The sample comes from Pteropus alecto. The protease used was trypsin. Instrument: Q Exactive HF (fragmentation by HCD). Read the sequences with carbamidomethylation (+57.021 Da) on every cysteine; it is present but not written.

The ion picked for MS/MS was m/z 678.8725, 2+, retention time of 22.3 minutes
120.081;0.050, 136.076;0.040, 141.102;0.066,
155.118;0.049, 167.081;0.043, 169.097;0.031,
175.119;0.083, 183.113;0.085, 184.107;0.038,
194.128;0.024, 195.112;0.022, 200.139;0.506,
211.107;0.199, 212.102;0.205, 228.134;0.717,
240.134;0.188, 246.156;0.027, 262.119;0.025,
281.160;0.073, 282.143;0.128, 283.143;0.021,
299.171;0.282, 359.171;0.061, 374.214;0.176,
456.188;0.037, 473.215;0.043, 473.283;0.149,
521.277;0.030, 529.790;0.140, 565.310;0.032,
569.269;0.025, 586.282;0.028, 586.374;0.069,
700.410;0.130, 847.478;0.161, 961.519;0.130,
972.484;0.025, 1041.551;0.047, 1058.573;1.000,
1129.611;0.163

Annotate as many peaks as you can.
1058.57 y10
228.13 b2
200.14 a2
299.17 b3
212.10 int. PN
211.11 b2-NH3
374.21 y4
1129.61 y11
847.48 y8
473.28 y5
529.79 y10^2+
961.52 y9
700.41 y7
282.14 b3-NH3
175.12 y1
281.16 b3-H2O
141.10 int. AP-CO
359.17 int. PNF
120.08 imm. F
1041.55 y10-NH3
473.22 int. PNFN
184.11 int. PN-CO
565.31 y11^2+
169.10 int. AP
521.28 y10-NH3^2+
246.16 y2
262.12 int. NF

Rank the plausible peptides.
NLAPNFNLVGAAR [0.99]

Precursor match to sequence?
Computed m/z 678.8728, giving -0.4 ppm error.

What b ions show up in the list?
b2 and b3.

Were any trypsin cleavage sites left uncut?
The peptide contains none.